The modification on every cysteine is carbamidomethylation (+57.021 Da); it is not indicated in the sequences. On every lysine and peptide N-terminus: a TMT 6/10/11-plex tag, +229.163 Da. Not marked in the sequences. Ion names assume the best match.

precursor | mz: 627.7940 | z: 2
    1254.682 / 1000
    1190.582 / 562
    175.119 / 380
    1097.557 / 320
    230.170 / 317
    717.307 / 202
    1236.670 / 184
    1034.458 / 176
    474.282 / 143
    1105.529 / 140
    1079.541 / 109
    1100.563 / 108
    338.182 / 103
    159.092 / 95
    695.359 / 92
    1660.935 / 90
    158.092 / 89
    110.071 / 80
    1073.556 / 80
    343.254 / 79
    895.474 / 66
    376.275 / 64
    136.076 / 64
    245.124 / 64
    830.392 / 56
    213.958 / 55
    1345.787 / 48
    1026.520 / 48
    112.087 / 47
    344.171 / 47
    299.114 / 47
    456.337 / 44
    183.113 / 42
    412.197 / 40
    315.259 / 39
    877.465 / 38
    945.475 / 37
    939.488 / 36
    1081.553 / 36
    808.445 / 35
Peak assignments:
ion	m/z
y1	175.12
whole tag	230.17
b4-CH4SO	717.31
y3	474.28
imm W	159.09
y1-NH3	158.09
b5-CH4SO	830.39
imm R-NH3	112.09
y2-NH3	344.17
Sequence: M[Oxidation]CEDLWR [probable]
Elemental formula: C50[13C]4H84N13[15N]O16S2
Theoretical neutral mass: 1253.5736 Da
Mass error: -0.1 ppm
Explained intensity: 26%
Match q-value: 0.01
From protein: UDP-glucose 4-epimerase (GALE, Q14376)
Position in protein: 329-335
Taxon: Homo sapiens
Precursor neutral mass: 1253.573 Da

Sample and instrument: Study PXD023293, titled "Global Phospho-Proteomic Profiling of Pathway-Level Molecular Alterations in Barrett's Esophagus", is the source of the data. The sample comes from Homo sapiens. Sample details: material: esophageal biopsy; multiplexed: Barrett's esophagus, paired adjacent normal and non-Barrett's control biopsies. The proteins were cleaved with trypsin. MS instrument: Q Exactive HF-X. Note that fragments of known charge are reported as if singly charged.